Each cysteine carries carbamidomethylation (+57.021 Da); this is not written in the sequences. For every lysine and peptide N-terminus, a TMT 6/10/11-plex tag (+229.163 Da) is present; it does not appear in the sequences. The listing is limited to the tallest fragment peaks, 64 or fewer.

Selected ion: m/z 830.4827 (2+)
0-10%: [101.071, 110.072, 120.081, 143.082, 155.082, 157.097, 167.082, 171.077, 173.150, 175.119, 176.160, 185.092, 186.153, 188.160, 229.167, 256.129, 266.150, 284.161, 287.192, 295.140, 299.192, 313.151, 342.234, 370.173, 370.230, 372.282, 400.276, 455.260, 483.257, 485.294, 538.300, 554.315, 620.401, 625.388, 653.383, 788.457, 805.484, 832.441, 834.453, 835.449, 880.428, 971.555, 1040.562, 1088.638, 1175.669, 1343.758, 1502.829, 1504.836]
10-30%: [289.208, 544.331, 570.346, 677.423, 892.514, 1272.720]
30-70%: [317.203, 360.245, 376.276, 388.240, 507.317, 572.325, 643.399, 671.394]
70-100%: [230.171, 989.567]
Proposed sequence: SAPSVPSQGLMK 0.99
PTMs: only the fixed ones | Chemical formula: C67[13C]8H128N16[15N]2O21S | Explained intensity: 83% | Cleavages seen: 11 of 11 | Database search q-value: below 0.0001 | From protein: Myopalladin (Mypn, Q5DTJ9) | Protein's organism: Mus musculus
Interpreted peaks: 101.071 is imm. Q, 157.097 is int. PS-CO, 167.082 is int. PS-H2O, 185.092 is int. PS, 230.171 is intact tag, 256.129 is int. APS, 266.150 is int. PSV-H2O, 284.161 is int. PSV, 289.208 is a(1), 295.140 is int. PSQ-H2O, 313.151 is int. PSQ, 317.203 is b(1), 360.245 is a(2), 370.173 is int. PSQG, 370.230 is b(2)-H2O, 376.276 is y(1), 388.240 is b(2), 483.257 is int. PSQGL, 485.294 is b(3), 507.317 is y(2), 544.331 is a(4), 554.315 is b(4)-H2O, 572.325 is b(4), 620.401 is y(3), 643.399 is a(5), 653.383 is b(5)-H2O, 671.394 is b(5), 677.423 is y(4), 788.457 is y(5)-NH3, 805.484 is y(5), 892.514 is y(6), 971.555 is y(7)-H2O, 989.567 is y(7), 1040.562 is b(9), 1088.638 is y(8), 1175.669 is y(9), 1272.720 is y(10), 1343.758 is y(11)

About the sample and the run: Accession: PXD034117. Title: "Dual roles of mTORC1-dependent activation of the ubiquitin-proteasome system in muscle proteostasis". Organism(s): Mus musculus. The sample: material: skeletal muscle. The proteins had been digested by trypsin. MS used: Q Exactive HF.